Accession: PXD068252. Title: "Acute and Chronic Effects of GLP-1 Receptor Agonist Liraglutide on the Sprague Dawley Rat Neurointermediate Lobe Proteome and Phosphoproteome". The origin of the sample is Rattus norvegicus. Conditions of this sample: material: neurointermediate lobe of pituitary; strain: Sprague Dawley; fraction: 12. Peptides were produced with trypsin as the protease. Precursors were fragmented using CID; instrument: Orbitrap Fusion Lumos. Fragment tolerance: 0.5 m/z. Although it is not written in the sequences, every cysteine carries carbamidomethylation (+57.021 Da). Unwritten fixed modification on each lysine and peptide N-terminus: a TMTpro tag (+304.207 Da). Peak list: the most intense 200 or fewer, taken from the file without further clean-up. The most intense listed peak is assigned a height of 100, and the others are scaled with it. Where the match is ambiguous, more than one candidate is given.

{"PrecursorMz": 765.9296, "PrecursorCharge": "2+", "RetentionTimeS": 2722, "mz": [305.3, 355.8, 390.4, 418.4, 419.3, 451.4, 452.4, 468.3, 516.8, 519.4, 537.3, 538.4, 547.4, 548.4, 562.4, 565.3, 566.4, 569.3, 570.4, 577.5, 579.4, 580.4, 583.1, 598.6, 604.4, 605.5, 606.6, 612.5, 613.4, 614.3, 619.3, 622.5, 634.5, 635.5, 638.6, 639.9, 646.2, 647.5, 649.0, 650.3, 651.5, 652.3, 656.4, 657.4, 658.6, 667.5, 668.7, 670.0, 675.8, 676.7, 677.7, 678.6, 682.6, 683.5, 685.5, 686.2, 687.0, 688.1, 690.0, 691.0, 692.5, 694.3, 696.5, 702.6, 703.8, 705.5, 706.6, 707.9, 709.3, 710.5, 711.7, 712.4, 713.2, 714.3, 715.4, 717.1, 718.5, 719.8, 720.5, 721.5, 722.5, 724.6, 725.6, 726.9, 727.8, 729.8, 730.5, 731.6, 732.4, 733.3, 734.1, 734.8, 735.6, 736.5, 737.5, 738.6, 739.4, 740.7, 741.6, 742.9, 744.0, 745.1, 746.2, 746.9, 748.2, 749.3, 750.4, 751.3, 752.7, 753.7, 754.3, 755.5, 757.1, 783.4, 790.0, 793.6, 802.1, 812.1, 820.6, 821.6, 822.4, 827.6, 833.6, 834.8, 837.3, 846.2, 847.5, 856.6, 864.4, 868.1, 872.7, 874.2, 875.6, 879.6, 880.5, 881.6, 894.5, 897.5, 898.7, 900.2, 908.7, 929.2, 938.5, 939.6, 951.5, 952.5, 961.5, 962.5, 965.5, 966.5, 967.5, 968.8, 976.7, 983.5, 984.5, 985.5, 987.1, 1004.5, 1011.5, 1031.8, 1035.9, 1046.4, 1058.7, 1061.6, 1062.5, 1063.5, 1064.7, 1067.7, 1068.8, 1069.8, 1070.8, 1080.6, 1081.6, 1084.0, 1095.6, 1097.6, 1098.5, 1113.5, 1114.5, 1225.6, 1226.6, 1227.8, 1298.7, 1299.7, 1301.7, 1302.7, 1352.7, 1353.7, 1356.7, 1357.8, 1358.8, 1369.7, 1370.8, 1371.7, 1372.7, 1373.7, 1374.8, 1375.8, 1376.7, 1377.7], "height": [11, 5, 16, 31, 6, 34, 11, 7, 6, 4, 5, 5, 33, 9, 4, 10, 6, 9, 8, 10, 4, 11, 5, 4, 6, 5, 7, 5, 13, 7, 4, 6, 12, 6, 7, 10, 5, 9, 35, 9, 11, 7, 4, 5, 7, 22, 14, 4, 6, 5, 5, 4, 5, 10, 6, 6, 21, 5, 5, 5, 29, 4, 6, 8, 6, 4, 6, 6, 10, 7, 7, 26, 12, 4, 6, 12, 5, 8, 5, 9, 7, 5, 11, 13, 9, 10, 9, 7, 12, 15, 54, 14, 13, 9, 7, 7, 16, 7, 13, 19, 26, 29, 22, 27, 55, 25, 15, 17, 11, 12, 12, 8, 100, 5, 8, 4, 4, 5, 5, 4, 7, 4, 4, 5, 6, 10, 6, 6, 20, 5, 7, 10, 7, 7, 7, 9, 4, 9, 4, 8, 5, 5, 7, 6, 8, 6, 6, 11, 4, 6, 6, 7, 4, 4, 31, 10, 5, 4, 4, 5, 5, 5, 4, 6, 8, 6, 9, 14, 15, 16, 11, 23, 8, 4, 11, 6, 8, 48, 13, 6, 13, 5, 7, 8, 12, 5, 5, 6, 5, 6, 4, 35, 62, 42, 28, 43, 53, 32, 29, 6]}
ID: IESETSEK
Assignment confidence: high
Modified residues: only the fixed ones
Molecular formula: C53[13C]14H113N11[15N]4O24
Calculated mass: 1529.8434 Da
Explained intensity: 22%
Cleavages seen: 6 of 7
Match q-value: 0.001
Protein match: MLLT3, super elongation complex subunit (Mllt3, A0A8I5ZRB6)
Location: 341-348
Order taken from the database: E4-T5
Interpreted peaks: a1+ (390.4) | b1+ (418.4) | b1+ iso1 (419.3) | y1+ (451.4) | y1+ iso1 (452.4) | a2+ (519.4) | b2+ (547.4) | b2+ iso1 (548.4) | y2-H2O+ (562.4) | y2+ (580.4) | b3+ (634.5) | b3+ iso1 (635.5) | y3+ (667.5) | p-H2O++ (757.1) | b5+ (864.4) | y5+ (897.5) | y5+ iso1 (898.7) | b6+ (951.5) | y6-H2O+ (966.5) | y6+ (984.5) | y6+ iso1 (985.5) | b7-H2O+ (1062.5) | b7-H2O+ iso1 (1063.5) | b7+ (1080.6) | b7+ iso1 (1081.6) | y7-H2O+ (1095.6) | y7+ (1113.5) | y7+ iso1 (1114.5)